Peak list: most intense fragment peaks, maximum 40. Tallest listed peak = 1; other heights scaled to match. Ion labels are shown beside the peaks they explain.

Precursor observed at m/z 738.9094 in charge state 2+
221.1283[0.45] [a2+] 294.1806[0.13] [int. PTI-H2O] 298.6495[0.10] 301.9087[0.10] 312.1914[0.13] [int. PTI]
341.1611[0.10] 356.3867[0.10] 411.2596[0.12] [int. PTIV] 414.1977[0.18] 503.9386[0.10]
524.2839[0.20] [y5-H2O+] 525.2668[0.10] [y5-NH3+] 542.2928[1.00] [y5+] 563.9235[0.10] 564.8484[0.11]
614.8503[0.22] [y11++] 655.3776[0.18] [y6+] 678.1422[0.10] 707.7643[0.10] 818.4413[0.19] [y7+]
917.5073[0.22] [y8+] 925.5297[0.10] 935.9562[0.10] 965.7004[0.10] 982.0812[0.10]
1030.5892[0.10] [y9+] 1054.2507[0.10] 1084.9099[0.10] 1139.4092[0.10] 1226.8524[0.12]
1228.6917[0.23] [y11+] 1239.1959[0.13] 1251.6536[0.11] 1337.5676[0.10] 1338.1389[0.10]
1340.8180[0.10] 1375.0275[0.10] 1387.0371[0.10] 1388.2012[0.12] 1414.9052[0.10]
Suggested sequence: TFPTIVYLPPNSK
Match confidence: 0.99
Other contenders: none
Mods: none | Formula: C71H109N15O19 | Monoisotopic mass: 1475.8024 Da | Intensity explained: 53% | Bonds covered: 6 of 12 | Observed mass: 1475.804 Da | Stretches of unproven order: T1-F2, P3-T4, P9-K13

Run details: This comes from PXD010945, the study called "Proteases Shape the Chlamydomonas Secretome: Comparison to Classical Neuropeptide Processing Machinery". The sample under study is from Chlamydomonas reinhardtii. Soluble mating secretome separated by SDS-PAGE, gel slices in-gel digested with trypsin; nanoUPLC C18 reversed-phase, 3-35% acetonitrile gradient, Orbitrap Fusion DDA; Mascot search. The proteins had been digested by trypsin. Instrument = Orbitrap Fusion.